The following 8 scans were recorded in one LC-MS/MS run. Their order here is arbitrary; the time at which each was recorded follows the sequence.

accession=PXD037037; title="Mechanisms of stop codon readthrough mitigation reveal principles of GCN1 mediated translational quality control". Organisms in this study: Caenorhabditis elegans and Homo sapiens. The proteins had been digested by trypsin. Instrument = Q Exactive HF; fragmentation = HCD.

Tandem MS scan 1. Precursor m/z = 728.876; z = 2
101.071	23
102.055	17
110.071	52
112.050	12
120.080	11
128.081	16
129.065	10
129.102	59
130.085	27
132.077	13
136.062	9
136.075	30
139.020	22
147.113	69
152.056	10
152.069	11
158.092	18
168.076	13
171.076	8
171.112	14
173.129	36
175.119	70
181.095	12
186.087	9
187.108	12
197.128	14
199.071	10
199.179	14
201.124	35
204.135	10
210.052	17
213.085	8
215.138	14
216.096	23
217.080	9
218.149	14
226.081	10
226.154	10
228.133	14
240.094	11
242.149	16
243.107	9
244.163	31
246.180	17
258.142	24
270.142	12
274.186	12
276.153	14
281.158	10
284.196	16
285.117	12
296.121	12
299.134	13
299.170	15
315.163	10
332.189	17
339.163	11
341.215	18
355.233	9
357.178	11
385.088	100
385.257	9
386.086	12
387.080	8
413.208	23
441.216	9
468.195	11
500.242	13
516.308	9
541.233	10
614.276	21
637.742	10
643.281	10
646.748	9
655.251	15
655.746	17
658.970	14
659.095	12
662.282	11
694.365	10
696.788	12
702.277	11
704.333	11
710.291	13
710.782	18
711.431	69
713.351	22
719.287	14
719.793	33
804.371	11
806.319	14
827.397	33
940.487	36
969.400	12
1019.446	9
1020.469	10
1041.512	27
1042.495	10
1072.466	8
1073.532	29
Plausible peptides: {"ISSQTLNVNSHEK": "99%"}
Peak annotations:
101.071  immonium Q
102.055  immonium E
110.071  immonium H
129.102  y1-18
130.085  y1-17
147.113  y1
173.129  a2
201.124  b2
258.142  y2-18
270.142  b3-18
276.153  y2
357.178  y6^2
413.208  y3
500.242  y4
614.276  y5
713.351  y6
827.397  y7
940.487  y8
1041.512  y9
RT (min): 35.6

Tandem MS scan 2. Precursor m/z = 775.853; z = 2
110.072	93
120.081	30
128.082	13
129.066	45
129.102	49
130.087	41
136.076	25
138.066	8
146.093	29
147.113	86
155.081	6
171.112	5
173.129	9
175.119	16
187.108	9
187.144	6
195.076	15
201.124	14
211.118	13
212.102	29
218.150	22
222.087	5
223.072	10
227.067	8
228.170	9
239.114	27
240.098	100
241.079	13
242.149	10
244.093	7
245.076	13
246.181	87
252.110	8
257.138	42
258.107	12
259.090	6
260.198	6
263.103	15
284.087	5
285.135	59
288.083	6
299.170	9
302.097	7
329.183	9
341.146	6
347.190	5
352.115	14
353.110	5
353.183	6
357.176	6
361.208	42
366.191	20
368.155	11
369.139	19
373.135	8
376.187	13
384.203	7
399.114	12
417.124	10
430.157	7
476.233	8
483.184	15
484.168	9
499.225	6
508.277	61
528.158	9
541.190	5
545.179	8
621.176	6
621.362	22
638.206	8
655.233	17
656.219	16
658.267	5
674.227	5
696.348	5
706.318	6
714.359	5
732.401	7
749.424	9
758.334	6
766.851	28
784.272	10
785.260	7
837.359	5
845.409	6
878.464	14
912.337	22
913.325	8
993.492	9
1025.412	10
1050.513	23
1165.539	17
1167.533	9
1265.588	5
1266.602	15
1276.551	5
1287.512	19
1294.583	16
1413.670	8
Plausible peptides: {"QQEDGDEQIFDVK": "99%"}
Peak annotations:
120.081  immonium F
129.102  y1-18
130.087  y1-17
147.113  y1
227.067  int ED-18
228.170  y2-18
239.114  b2-18
240.098  b2-17
242.149  int QI
245.076  int ED
246.181  y2
258.107  int QE
263.103  int FD
284.087  int EDG-18
288.083  int DGD
302.097  int EDG
361.208  y3
368.155  b3-18
369.139  b3-17
373.135  int QED
376.187  int IFD
417.124  int EDGD
430.157  int QEDG
483.184  b4-18
484.168  b4-17
508.277  y4
541.190  b5-17
621.362  y5
655.233  b6-18
656.219  b6-17
732.401  y6-17
749.424  y6
766.851  parent-18^2
784.272  b7-18
785.260  b7-17
878.464  y7
912.337  b8-18
913.325  b8-17
993.492  y8
1025.412  b9-18
1050.513  y9
1165.539  y10
1287.512  b11-18
1294.583  y11
Probable second peptide in the scan: HFVDTIMTEEEAK [z=2] - y2 218.150, b2 285.135, y3 347.190, b3 384.203, y4 476.233, y11 1265.588
RT (min): 82.7

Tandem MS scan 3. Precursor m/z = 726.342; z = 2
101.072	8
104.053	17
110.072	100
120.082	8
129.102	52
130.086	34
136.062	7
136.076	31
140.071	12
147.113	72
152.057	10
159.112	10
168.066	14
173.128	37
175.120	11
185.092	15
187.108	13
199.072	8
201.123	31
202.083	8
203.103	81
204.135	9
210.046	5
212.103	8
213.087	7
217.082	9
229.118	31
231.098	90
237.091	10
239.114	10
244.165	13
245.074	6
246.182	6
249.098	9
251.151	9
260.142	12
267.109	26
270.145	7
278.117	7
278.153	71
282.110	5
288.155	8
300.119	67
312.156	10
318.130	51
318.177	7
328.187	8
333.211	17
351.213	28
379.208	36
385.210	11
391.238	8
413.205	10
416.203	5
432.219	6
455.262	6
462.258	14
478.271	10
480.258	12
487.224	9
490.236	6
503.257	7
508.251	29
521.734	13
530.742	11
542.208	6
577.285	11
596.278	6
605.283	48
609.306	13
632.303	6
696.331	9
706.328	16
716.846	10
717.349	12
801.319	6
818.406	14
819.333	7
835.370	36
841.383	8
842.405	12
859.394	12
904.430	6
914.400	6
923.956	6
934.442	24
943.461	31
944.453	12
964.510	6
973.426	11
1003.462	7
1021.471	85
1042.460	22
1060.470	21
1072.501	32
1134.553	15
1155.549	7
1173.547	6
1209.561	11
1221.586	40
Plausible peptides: {"TESISVEEDESVK": "99%"}
Peak annotations:
129.102  y1-18
130.086  y1-17
147.113  y1
203.103  a2
213.087  b2-18
231.098  b2
246.182  y2
270.145  int SIS-18
288.155  int SIS
300.119  b3-18
318.130  b3
333.211  y3
413.205  b4-18
462.258  y4
577.285  y5
706.328  y6
835.370  y7
934.442  y8
1003.462  y9-18
1021.471  y9
1134.553  y10
1221.586  y11
RT (min): 58.1

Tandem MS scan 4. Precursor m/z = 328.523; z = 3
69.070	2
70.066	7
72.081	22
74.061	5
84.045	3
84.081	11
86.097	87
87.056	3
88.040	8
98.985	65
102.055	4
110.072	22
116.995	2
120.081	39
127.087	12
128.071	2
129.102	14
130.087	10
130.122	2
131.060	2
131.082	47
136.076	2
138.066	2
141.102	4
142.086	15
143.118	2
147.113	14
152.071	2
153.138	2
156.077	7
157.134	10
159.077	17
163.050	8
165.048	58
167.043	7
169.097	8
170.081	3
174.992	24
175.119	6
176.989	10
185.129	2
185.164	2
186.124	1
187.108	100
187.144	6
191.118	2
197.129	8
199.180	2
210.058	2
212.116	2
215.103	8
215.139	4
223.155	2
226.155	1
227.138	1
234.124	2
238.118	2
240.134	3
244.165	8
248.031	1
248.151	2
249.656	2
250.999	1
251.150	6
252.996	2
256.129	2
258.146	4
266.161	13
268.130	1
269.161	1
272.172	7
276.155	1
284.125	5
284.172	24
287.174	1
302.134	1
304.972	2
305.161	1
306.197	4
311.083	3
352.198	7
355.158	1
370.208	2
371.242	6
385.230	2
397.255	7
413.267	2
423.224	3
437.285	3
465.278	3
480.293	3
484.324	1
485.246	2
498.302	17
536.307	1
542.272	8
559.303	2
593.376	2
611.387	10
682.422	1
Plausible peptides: {"DVSAITLHK": "99%"}
Peak annotations:
72.081  immonium V
74.061  y1^2
84.081  immonium K-17
86.097  immonium L/I
88.040  a1
110.072  immonium H
129.102  y1-18
130.087  y1-17
147.113  y1
187.108  a2
215.103  b2
240.134  int VSA-18
249.656  y4^2
258.146  int VSA
266.161  y2-18
284.125  b3-18
284.172  y2
302.134  b3
306.197  y5^2
352.198  int TLH
355.158  b4-18
385.230  y7^2
397.255  y3
465.278  int ITLH
480.293  y4-18
498.302  y4
593.376  y5-18
611.387  y5
682.422  y6
RT (min): 49.4

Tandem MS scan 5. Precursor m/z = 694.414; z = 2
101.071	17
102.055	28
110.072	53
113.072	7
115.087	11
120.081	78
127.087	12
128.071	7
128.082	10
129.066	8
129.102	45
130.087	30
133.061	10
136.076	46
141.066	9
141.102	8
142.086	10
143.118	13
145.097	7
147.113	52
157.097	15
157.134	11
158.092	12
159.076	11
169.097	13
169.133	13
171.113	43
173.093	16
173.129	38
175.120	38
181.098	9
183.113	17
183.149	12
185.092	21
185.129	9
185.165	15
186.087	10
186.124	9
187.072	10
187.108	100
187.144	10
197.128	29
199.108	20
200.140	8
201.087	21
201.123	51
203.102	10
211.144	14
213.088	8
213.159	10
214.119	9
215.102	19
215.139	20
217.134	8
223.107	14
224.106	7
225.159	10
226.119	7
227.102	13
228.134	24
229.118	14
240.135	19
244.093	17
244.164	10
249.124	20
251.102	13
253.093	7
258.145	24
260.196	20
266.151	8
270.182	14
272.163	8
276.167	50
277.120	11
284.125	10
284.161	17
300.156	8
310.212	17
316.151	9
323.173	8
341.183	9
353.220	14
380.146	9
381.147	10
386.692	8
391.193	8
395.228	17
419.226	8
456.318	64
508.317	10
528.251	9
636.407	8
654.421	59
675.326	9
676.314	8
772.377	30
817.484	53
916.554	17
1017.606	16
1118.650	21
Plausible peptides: {"IGVTTVYPTPVIK": "99%"}
Peak annotations:
129.102  y1-18
130.087  y1-17
136.076  immonium Y
143.118  a2
147.113  y1
171.113  b2
240.135  int GVT-18
258.145  int GVT
260.196  y2
270.182  b3
310.212  int PVI
353.220  b4-18
395.228  int PTPV
456.318  y4
508.317  int PTPVI
636.407  y6-18
654.421  y6
817.484  y7
916.554  y8
1017.606  y9
1118.650  y10
RT (min): 115.9

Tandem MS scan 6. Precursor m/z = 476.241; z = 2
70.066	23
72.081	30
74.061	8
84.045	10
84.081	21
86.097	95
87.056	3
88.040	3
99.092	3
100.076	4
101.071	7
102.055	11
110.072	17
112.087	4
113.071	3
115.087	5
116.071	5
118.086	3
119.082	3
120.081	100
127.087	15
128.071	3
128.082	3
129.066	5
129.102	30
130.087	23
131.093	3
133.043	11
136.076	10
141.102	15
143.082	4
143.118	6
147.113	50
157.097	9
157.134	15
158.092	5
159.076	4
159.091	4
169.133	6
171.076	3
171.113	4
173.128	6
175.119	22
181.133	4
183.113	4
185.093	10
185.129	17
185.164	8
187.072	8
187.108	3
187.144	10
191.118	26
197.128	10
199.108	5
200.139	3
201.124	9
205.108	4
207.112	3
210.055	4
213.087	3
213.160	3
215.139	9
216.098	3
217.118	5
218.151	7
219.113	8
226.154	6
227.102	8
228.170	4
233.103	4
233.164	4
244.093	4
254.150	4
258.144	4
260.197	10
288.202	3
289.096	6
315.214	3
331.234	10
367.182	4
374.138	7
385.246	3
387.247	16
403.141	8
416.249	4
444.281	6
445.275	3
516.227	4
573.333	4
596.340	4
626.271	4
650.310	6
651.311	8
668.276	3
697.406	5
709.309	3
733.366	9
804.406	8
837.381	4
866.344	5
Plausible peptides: {"FAC(+57.02)QNLAK": "99%"}
Peak annotations:
84.045  immonium Q-17
84.081  immonium K-17
86.097  immonium L/I
87.056  immonium N
101.071  immonium Q
120.081  immonium F
129.102  y1-18
130.087  y1-17
133.043  immonium C(cam)
147.113  y1
191.118  a2
200.139  y2-18
201.124  y2-17
218.151  y2
219.113  b2
331.234  y3
367.182  y6^2
403.141  int C(+57.02)QN
445.275  y4
516.227  int C(+57.02)QNL
573.333  y5
733.366  y6
804.406  y7
RT (min): 36.3

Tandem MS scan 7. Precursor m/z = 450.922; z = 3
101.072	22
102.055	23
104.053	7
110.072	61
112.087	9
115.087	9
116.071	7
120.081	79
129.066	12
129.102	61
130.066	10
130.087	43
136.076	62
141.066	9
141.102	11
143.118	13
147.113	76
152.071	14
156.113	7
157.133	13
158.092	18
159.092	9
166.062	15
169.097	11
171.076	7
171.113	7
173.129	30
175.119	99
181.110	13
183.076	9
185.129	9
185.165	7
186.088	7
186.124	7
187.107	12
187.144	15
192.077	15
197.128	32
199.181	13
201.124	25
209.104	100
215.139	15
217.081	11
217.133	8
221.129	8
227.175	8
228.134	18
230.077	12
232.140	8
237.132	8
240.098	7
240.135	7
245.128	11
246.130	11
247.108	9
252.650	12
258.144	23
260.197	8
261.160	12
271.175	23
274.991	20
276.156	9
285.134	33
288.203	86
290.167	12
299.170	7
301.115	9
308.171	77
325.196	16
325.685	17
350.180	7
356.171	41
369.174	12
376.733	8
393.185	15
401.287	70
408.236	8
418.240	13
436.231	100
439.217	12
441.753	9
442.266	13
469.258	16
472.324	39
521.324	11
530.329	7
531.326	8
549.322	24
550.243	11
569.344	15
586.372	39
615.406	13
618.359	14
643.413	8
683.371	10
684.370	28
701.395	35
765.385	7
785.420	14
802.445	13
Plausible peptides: {"AHVQITDNALLR": "99%"}
Peak annotations:
101.072  immonium Q
110.072  immonium H
112.087  immonium R-17
157.133  int AL-28
158.092  y1-17
175.119  y1
181.110  a2
185.129  int AL
186.088  int NA
187.144  int IT-28
197.128  int IT-18
199.181  int LL-28
209.104  b2
215.139  int IT
217.081  int TD
227.175  int LL
228.134  int VQ
230.077  int DN
271.175  y2-17
288.203  y2
299.170  int NAL
301.115  int DNA
308.171  b3
325.685  b6^2
401.287  y3
408.236  a4
436.231  b4
442.266  int VQIT
472.324  y4
569.344  y5-17
586.372  y5
684.370  y6-17
701.395  y6
765.385  b7
785.420  y7-17
802.445  y7
RT (min): 76.2

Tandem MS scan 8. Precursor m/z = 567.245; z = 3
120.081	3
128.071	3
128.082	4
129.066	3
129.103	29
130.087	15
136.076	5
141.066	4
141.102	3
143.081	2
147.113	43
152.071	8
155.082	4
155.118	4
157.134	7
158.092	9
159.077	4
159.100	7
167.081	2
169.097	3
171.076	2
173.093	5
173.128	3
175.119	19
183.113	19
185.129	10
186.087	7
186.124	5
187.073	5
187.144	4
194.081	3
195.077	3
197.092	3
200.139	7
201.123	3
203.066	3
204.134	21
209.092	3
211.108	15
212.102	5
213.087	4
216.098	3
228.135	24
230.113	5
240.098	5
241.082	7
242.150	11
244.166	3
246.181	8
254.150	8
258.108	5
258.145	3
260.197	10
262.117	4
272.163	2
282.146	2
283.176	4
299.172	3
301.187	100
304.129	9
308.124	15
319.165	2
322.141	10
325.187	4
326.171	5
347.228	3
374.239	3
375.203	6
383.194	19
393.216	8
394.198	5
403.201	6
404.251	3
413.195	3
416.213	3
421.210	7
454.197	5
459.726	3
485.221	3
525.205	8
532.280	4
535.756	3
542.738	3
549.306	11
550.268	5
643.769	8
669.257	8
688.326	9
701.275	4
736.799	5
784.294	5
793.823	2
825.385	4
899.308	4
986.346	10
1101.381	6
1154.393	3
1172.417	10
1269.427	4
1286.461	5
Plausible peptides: {"LNADSDDGSHGSQDPGK": "99%"}
Peak annotations:
129.103  y1-18
130.087  y1-17
147.113  y1
186.124  y2-18
200.139  a2
204.134  y2
211.108  b2-17
228.135  b2
282.146  b3-17
283.176  y3-18
299.172  b3
301.187  y3
413.195  y8^2
416.213  y4
485.221  y10^2
542.738  y11^2
643.769  y13^2
688.326  y7
701.275  y14^2
736.799  y15^2
793.823  y16^2
825.385  y8
RT (min): 15.0